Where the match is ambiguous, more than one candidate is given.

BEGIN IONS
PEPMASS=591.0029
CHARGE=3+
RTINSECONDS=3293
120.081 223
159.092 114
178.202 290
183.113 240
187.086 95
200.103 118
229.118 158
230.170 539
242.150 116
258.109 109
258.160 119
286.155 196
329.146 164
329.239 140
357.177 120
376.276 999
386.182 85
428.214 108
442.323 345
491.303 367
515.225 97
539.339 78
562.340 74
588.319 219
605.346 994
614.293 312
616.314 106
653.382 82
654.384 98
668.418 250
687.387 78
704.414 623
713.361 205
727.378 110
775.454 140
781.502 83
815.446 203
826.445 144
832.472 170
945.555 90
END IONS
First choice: VWAQEVLLQVNDK[TMT6plex] [99%]
Modified residues: a TMT 6/10/11-plex tag on K13
Error: -0.6 ppm
Share of listed intensity explained: 73%
Bond coverage: 9 of 12
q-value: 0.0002
Species: Mus musculus
Neutral mass: 1769.987 Da
Matched peaks: [(159.092, "immonium W"), (200.103, "int AQ"), (229.118, "int EV"), (230.170, "intact tag"), (242.150, "int LQ"), (258.109, "int QE"), (258.160, "a2"), (286.155, "b2"), (329.146, "int AQE"), (357.177, "int QEV"), (376.276, "y1"), (386.182, "int WAQ"), (428.214, "int AQEV"), (491.303, "y2"), (515.225, "int WAQE"), (588.319, "y3-NH3"), (605.346, "y3"), (614.293, "b5"), (687.387, "y4-NH3"), (704.414, "y4"), (713.361, "b6"), (815.446, "y5-NH3"), (826.445, "b7"), (832.472, "y5"), (945.555, "y6")]

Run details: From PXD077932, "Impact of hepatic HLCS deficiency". The origin of the sample is Mus musculus. The sample: run type: fraction series; material: liver; genotype: Hlcs floxed; time: 24 h fasted; tmt mix: eGFP-injected control and iCre-injected Hlcs liver knockout; fraction: 2. Proteolytic enzyme: trypsin. Instrument used: Orbitrap Fusion Lumos. Fragmentation used: HCD.